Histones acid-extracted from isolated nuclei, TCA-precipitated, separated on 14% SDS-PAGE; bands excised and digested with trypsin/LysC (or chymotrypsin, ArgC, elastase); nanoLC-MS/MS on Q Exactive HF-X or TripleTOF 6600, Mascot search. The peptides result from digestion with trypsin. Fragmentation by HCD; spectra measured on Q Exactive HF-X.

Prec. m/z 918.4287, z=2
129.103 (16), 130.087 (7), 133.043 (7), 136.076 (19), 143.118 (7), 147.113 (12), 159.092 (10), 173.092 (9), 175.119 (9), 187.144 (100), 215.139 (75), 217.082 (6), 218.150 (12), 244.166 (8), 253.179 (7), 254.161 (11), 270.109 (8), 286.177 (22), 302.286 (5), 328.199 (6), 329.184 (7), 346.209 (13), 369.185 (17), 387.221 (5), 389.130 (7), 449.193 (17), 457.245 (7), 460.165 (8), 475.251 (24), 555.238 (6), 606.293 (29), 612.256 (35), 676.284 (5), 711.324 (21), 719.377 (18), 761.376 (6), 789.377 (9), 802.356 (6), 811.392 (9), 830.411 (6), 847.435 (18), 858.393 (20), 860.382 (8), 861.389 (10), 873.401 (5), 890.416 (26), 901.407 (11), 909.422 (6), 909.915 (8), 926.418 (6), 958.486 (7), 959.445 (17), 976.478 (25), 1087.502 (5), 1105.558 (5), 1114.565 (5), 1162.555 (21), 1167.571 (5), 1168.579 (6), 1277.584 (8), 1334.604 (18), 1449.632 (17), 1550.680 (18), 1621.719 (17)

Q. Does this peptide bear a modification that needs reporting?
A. None.

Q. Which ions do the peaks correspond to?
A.
- 147.113: y1+
- 218.150: y2+
- 346.209: y3+
- 475.251: y4+
- 606.293: y5+
- 719.377: y6+
- 847.435: y7+
- 976.478: y8+
- 1162.555: y9+
- 1277.584: y10+
- 1334.604: y11+
- 1449.632: y12+
- 1550.680: y13+
- 1621.719: y14+
- 215.139: b2+
- 286.177: b3+
- 387.221: b4+
- 860.382: b8+
- 129.103: y1-H2O+
- 130.087: y1-NH3+
- 328.199: y3-H2O+
- 329.184: y3-NH3+
- 457.245: y4-H2O+
- 830.411: y7-NH3+
- 959.445: y8-NH3+
- 802.356: y14-H2O++
- 187.144: a2+
- 909.422: p-H2O++
- 909.915: p-NH3++
- 173.092: int(AT)
- 217.082: int(TD)
- 389.130: int(TDGD)
- 159.092: Imm-W

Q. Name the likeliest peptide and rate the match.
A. TLATDGDWEQLMEQAK (confidence 99%)

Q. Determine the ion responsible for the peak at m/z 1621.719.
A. m/z 1621.719 represents y14+, namely the last 14 residues (ATDGDWEQLMEQAK), charge 1+.

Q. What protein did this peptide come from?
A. Uncharacterized protein (Esi_0076_0027, D8LSP3), residues 138 to 153.

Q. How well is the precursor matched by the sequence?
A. A theoretical m/z of 918.4276 puts the error at +1.2 ppm.

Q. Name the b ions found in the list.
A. b2, b3, b4 and b8.